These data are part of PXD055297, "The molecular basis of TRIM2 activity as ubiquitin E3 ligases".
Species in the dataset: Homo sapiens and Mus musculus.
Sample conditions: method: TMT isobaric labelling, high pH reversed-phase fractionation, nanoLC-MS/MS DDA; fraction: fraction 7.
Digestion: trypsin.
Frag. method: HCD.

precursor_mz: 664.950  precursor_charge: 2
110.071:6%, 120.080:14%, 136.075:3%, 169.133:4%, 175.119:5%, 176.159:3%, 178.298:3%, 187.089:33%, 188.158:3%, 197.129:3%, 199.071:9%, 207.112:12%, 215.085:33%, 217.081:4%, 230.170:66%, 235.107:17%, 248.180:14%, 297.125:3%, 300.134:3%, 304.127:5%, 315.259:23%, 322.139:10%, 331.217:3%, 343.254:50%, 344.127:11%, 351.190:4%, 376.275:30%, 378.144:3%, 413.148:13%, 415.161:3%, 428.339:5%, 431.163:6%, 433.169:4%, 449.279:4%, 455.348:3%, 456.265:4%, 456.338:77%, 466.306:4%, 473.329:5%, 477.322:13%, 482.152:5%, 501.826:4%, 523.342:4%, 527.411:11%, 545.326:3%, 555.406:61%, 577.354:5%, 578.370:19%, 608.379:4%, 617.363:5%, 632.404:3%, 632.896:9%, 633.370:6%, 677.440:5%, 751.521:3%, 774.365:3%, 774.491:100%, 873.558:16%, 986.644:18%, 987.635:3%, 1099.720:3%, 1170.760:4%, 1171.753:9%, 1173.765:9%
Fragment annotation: 376.28 (y1); 477.32 (y2); 578.37 (y3); 677.44 (y4); 774.49 (y5); 873.56 (y6); 986.64 (y7); 343.25 (b1); 456.34 (b2); 555.41 (b3); 751.52 (b5); 315.26 (a1); 428.34 (a2); 527.41 (a3); 169.13 (int. VP-28); 197.13 (int. VP); 230.17 (cleaved tag)
Match: (tmt)-ILVPVTTK(tmt) [99%]
Molecular formula: C57[13C]8H115N11[15N]2O15
Theoretical neutral mass: 1327.8845 Da
Backbone bonds with an ion: 7 of 7
From protein: Chaperone Ric-8B (Ric8b, Q80XE1)
Precursor neutral mass: 1327.885 Da
Stretches of unproven order: none